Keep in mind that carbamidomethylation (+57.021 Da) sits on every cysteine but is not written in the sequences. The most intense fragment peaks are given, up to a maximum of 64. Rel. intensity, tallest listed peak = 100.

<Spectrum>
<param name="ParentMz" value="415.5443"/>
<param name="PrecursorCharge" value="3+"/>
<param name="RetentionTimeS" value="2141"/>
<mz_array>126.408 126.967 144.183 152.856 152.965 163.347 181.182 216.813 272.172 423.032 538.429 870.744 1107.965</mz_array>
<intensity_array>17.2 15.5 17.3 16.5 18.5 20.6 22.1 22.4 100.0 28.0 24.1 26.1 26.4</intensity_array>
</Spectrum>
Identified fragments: y2 = 272.172
Best hit: NGVQSESLGTPR
Probability correct: 0.60

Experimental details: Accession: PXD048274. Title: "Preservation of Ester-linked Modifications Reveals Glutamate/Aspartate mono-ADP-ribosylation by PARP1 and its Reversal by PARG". Organism: Homo sapiens. HPF1KO U2OS cells, 2 mM H2O2 10 min; whole cell or nuclear soluble lysate; acidic Arg-C Ultra digestion (pH 5, 3 h); anti-mono-ADPr peptide IP; Orbitrap Fusion Lumos with FAIMS, adenine-ion-triggered HCD or ETD fragmentation. Digestion of the proteins employed trypsin. The measurements used Orbitrap Fusion Lumos as the mass spectrometer and HCD for fragmentation.